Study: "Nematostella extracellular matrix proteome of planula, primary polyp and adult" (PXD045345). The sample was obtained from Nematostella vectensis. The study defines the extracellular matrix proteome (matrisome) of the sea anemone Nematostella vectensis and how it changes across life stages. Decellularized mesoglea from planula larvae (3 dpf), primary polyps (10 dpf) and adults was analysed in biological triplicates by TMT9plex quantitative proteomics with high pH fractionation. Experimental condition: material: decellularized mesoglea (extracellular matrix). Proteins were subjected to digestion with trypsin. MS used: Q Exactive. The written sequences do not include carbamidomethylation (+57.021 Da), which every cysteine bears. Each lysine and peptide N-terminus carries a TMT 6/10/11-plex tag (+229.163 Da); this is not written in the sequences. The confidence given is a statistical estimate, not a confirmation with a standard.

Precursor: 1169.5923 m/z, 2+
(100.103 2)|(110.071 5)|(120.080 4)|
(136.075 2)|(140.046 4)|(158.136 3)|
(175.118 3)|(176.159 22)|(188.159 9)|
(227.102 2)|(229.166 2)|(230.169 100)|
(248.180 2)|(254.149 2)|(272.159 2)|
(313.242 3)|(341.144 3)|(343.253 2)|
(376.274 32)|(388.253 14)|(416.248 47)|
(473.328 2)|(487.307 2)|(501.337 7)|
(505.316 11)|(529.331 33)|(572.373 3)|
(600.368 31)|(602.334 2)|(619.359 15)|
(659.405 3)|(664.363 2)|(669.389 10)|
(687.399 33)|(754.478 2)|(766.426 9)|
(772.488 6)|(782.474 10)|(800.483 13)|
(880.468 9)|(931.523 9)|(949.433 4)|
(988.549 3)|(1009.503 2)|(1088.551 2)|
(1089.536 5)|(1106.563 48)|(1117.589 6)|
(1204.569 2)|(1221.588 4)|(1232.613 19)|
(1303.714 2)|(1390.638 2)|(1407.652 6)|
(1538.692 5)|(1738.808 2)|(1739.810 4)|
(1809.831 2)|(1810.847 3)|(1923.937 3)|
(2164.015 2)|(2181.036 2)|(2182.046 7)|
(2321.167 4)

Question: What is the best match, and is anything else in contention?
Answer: {"WLASIMGEDPENFNEK": 0.99}

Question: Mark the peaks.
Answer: 120.080 -> immonium F; 227.102 -> internal PE; 230.169 -> tag ion; 254.149 -> internal LAS-H2O; 272.159 -> internal LAS; 341.144 -> internal PEN; 376.274 -> y1; 388.253 -> a1; 416.248 -> b1; 487.307 -> y2-H2O; 501.337 -> a2; 505.316 -> y2; 529.331 -> b2; 572.373 -> a3; 600.368 -> b3; 602.334 -> y3-NH3; 619.359 -> y3; 659.405 -> a4; 669.389 -> b4-H2O; 687.399 -> b4; 766.426 -> y4; 772.488 -> a5; 782.474 -> b5-H2O; 800.483 -> b5; 880.468 -> y5; 931.523 -> b6; 988.549 -> b7; 1009.503 -> y6; 1088.551 -> y7-H2O; 1089.536 -> y7-NH3; 1106.563 -> y7; 1117.589 -> b8; 1204.569 -> y8-NH3; 1221.588 -> y8; 1232.613 -> b9; 1390.638 -> y10-NH3; 1407.652 -> y10; 1538.692 -> y11; 1738.808 -> y13; 1809.831 -> y14

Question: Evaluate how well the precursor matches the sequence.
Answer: Theoretical m/z = 1169.5931, thus error = -0.7 ppm.

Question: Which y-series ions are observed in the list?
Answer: y1, y2, y3, y4, y5, y6, y7, y8, y10, y11, y13 and y14.

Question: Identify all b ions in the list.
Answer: b1, b2, b3, b4, b5, b6, b7, b8 and b9.